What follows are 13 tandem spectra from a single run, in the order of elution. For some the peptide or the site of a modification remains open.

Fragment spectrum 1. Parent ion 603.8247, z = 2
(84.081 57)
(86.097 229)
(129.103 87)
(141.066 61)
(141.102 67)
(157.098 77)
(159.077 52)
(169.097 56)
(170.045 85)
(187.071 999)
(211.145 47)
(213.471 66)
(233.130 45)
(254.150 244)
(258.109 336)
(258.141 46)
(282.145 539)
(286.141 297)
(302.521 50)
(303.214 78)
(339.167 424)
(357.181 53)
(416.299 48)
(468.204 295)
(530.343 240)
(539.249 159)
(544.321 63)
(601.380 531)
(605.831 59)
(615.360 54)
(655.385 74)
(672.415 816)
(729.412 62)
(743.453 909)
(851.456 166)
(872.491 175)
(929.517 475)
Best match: no confident match
Neutral mass: 1205.635 Da

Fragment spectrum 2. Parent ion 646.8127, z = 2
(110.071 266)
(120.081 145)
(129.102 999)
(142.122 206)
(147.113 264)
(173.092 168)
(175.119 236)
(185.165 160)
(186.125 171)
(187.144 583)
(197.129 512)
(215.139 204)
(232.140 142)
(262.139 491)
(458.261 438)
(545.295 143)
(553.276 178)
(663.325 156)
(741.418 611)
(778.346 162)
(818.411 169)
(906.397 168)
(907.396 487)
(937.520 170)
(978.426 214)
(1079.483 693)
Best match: not identified
Neutral mass: 1291.611 Da

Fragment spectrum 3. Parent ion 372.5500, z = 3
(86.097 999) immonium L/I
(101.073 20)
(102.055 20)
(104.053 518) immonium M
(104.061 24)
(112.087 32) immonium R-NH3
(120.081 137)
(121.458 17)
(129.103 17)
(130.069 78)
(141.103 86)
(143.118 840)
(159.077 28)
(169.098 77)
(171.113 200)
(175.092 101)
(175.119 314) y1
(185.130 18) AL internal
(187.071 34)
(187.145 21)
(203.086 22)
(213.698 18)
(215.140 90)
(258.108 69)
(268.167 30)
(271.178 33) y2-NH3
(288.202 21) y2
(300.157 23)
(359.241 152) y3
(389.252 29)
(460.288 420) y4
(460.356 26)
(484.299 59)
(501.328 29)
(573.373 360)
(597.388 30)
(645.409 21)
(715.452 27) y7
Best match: M[+15.9949]PRALATALR
Confidence in the match: 0.80
Neutral mass: 1114.628 Da

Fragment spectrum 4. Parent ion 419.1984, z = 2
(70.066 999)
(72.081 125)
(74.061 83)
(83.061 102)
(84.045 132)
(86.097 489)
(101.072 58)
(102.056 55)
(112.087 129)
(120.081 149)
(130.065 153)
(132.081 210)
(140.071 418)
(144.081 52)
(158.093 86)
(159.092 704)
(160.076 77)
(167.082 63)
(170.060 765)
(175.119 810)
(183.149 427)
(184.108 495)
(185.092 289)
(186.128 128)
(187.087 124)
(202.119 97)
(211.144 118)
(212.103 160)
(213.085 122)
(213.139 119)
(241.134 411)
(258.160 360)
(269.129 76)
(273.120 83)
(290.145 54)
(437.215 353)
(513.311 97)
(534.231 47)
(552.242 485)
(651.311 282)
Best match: no confident match
Neutral mass: 836.382 Da

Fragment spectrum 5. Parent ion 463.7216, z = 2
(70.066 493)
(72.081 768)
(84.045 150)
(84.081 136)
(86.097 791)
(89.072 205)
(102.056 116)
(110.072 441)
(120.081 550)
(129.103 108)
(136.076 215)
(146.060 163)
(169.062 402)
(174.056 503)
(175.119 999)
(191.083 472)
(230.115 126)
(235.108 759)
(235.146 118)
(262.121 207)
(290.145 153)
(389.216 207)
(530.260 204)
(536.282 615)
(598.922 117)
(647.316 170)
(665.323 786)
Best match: unidentified
Neutral mass: 925.429 Da

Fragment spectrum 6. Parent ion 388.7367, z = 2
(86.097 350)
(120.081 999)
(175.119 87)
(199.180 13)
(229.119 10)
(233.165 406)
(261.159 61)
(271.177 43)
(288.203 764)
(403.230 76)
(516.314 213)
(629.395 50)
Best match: not identified
Neutral mass: 775.459 Da

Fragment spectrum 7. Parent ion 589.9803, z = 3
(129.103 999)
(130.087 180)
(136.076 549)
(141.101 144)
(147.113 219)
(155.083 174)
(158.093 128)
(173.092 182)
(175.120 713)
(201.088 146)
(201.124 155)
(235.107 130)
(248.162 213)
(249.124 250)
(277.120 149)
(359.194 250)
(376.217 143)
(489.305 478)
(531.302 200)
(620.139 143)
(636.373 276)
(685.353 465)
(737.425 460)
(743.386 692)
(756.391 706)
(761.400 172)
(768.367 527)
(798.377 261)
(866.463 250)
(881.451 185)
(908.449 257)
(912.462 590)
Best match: no confident match
Neutral mass: 1766.919 Da
Several fragments fit a peptide of similar m/z: KLNEAEAFETFLQTK (3+), giving y1 (147.113) | y2 (248.162) | y3 (376.217) | y4 (489.305) | y5 (636.373) | b6 (685.353) | b7 (756.391) | y7 (866.463)

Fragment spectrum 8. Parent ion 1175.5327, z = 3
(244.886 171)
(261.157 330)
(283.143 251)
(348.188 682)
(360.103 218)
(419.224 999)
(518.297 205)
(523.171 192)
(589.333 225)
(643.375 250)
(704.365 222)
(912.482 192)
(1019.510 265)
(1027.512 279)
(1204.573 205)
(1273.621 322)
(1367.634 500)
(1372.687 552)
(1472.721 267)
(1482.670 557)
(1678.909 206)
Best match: unidentified
Neutral mass: 3523.576 Da

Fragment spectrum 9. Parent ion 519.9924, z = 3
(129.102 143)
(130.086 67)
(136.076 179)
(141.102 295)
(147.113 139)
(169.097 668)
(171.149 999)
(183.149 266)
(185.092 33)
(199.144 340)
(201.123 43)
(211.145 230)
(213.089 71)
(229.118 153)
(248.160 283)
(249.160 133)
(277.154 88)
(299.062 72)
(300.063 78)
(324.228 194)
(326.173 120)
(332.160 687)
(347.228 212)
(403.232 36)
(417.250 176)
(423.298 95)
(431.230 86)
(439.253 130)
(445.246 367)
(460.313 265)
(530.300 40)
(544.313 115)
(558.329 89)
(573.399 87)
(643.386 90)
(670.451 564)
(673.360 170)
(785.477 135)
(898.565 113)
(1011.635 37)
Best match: unassigned
Neutral mass: 1556.955 Da

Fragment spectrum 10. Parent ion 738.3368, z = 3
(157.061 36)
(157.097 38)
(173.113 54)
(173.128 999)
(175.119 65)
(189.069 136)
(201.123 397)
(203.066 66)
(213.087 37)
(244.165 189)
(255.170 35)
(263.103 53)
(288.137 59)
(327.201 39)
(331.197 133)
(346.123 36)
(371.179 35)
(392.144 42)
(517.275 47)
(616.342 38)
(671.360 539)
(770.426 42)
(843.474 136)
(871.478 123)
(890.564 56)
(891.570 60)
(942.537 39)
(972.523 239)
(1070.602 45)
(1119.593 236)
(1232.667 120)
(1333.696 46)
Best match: unidentified
Neutral mass: 2211.989 Da
Several fragments fit a peptide of similar m/z: TVMGVFDETLFTTVPHVYR (3+), giving y1 (175.119) | b2 (201.123) | y5 (671.360) | y6 (770.426) | y7 (871.478) | y8 (972.523) | y9 (1119.593)

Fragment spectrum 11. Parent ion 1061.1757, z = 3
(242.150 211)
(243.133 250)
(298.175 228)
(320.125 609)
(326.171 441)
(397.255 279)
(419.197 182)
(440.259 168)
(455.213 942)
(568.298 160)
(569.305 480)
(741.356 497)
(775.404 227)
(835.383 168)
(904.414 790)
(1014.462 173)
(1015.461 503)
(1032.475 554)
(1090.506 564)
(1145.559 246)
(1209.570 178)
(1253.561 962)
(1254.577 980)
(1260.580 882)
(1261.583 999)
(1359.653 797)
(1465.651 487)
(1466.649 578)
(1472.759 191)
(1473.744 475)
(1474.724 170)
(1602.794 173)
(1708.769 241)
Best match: unknown
Neutral mass: 3180.505 Da
Several fragments fit a peptide of similar m/z: DGFVDKIEADYPDIEIVDIQYGDGDHLK (3+), giving b3 (320.125) | y3 (397.255) | y5 (569.305) | y7 (741.356) | b7 (775.404) | y8 (904.414) | y9 (1032.475) | b10 (1090.506) | y10 (1145.559) | b11 (1253.561) | y11 (1260.580) | y12 (1359.653) | b13 (1465.651)

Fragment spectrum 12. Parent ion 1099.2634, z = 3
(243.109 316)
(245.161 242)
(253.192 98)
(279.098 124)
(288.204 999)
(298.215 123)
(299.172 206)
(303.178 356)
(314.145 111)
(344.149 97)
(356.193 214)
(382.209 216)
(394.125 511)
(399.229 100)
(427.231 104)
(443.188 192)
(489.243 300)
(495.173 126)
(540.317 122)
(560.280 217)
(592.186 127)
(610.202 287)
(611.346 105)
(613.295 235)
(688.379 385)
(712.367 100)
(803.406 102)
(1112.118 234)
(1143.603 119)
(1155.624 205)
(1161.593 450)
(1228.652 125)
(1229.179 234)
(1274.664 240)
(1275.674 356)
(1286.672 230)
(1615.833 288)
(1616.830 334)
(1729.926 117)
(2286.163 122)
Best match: not identified
Neutral mass: 3294.768 Da

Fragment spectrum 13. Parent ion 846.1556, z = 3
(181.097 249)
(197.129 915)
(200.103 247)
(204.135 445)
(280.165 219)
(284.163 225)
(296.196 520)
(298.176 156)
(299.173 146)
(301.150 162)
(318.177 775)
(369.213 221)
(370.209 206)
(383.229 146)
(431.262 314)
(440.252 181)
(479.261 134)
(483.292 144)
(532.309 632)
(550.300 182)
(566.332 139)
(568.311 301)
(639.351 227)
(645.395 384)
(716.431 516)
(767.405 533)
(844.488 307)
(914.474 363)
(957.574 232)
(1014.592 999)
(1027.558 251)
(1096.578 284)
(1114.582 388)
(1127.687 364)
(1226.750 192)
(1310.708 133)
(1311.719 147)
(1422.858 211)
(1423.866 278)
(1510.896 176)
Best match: no reliable match
Neutral mass: 2535.445 Da

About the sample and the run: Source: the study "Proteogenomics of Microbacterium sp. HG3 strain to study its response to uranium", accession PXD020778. The sample was taken from Microbacterium sp. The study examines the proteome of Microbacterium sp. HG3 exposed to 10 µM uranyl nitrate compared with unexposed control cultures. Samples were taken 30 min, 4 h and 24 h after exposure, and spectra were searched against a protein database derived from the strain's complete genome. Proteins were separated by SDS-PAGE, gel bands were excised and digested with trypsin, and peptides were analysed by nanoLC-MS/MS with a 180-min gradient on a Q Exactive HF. The sample: strain: HG3. The protein sample was treated with trypsin for digestion. Spectra were acquired on Q Exactive HF.